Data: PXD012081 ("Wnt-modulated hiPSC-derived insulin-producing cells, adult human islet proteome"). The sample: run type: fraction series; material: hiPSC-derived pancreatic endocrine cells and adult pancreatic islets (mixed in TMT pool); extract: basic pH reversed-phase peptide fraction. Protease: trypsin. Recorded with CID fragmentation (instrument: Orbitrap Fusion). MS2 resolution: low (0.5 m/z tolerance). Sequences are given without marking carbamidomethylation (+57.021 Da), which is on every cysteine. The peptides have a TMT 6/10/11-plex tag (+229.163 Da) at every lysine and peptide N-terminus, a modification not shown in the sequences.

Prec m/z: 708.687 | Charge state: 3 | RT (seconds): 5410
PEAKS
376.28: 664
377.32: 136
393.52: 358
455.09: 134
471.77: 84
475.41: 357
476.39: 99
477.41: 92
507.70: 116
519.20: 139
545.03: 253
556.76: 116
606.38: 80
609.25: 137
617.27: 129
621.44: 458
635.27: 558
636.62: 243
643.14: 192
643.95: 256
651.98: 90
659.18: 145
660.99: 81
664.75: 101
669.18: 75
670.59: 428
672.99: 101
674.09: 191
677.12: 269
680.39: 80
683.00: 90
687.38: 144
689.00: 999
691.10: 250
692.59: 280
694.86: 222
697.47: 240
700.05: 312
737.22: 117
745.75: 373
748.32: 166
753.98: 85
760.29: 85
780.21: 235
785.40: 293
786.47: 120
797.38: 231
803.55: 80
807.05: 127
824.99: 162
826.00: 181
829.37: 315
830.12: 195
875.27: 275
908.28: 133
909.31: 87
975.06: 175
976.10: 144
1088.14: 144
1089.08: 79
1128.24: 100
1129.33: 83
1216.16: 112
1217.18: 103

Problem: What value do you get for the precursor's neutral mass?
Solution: 2123.039 Da, from (m/z − 1.00728) × 3.

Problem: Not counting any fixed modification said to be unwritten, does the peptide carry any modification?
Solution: No.

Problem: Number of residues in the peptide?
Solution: Number of residues: 14.

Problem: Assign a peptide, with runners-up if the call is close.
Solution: EAEEDGDLQCLCVK 99%

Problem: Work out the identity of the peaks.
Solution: 376.28 y1 | 377.32 y1 13C | 475.41 y2 | 476.39 y2 13C | 545.03 b8++ | 617.27 y3-H2O | 635.27 y3 | 689.00 b10++ | 745.75 b11++ | 748.32 y4 | 785.40 b5-H2O | 786.47 b5-H2O 13C | 803.55 b5

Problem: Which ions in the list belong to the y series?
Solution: y1, y2, y3 and y4.

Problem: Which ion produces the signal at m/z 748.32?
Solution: m/z 748.32 is assigned as y4, that is, the last 4 residues (LCVK), charge 1+.

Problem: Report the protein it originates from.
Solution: Platelet factor 4 variant (PF4V1, P10720), residues 35 to 48 (other genes whose proteins hold it: 1).

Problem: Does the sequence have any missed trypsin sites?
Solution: None present.